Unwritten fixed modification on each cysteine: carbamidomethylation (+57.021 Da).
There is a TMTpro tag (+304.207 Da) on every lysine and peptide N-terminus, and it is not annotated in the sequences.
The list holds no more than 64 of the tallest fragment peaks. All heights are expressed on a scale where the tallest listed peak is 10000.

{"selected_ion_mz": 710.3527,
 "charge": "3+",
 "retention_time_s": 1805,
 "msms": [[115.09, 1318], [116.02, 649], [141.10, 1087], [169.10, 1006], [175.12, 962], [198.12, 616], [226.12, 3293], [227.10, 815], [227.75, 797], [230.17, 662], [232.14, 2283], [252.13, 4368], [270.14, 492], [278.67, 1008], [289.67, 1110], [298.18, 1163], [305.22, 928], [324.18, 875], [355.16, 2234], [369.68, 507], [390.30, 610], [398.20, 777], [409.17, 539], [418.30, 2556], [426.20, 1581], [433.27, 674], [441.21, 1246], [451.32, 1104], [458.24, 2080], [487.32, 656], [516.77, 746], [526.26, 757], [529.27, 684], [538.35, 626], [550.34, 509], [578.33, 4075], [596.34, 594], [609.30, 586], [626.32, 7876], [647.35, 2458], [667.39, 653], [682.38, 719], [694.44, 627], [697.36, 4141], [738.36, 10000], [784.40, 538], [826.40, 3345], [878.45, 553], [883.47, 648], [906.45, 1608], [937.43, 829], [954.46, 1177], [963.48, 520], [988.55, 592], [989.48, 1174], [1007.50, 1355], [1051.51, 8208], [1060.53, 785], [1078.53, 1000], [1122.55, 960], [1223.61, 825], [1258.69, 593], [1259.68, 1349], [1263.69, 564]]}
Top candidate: LCCPATAPQEAPAPEGR
Estimated confidence: 0.99
Alternative assignments: none
Chemical formula: C83[13C]7H146N24[15N]2O29S2
Precursor error: -0.2 ppm
Bonds covered: 14 of 16
Source protein: Zinc finger protein 428 (ZNF428, Q96B54)
Species: Homo sapiens
Measured neutral mass: 2128.036 Da
Stretches of unproven order: P4-A5, P14-E15
Matched peaks: 141.10 is internal-PA-CO | 169.10 is internal-PA | 175.12 is y1 | 198.12 is internal-PQ-CO | 226.12 is internal-PQ | 227.10 is internal-PE | 232.14 is y2 | 252.13 is internal-PAT-H2O | 270.14 is internal-PAT | 305.22 is cleaved tag | 355.16 is internal-PQE | 390.30 is a1 | 398.20 is internal-TAPQ | 418.30 is b1 | 426.20 is internal-APQE | 441.21 is y4-NH3 | 458.24 is y4 | 526.26 is y10^2 | 529.27 is y5 | 550.34 is a2 | 578.33 is b2 | 609.30 is y6-NH3 | 626.32 is y6 | 697.36 is y7 | 738.36 is b3 | 826.40 is y8 | 878.45 is a5 | 906.45 is b5 | 937.43 is y9-NH3 | 954.46 is y9 | 989.48 is b6-H2O | 1007.50 is b6 | 1051.51 is y10 | 1060.53 is b7-H2O | 1078.53 is b7 | 1122.55 is y11 | 1223.61 is y12
Probable second peptide in the scan: QYMGVSK [z=2] - 451.32 is y1 | 538.35 is y2 | 596.34 is b2 | 694.44 is y4 | 784.40 is b4 | 883.47 is b5 | 988.55 is y6

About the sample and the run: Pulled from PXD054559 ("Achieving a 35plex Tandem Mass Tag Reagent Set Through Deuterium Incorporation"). The sample under study is from Homo sapiens. The sample: material: cells. Proteins were subjected to digestion with trypsin. The experiment used HCD for fragmentation.